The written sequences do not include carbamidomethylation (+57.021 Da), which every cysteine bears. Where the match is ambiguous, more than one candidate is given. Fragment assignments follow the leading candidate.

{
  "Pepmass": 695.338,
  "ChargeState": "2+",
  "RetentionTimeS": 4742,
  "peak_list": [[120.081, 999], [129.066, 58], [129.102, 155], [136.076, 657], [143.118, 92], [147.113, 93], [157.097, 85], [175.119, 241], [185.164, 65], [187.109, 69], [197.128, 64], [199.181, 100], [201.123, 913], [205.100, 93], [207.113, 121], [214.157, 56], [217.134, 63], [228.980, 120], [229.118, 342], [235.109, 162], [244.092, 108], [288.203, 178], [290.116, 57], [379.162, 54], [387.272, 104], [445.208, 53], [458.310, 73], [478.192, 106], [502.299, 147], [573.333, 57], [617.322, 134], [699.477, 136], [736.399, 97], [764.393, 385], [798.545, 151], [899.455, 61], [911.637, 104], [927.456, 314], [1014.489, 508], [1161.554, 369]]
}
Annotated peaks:
- 175.119: y1
- 387.272: y3
- 502.299: y4
- 617.322: y5
- 764.393: y6
- 927.456: y7
- 1014.489: y8
- 1161.554: y9
- 229.118: b2
- 445.208: b4-H2O
- 201.123: a2
- 207.113: int FS-CO
- 235.109: int FS
- 120.081: Imm-F
- 136.076: Imm-Y
First choice: DIFSYFDDLVR
Estimated confidence: 99%
Mods: none | Molecular formula: C65H92N14O20 | Monoisotopic mass: 1388.6612 Da | Neutral mass: 1388.661 Da

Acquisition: The sample: organism: Metallosphaera javensis; material: whole cells; treatment: none (host monoculture). Protease: trypsin. Recorded with HCD fragmentation (instrument: Orbitrap Exploris 480).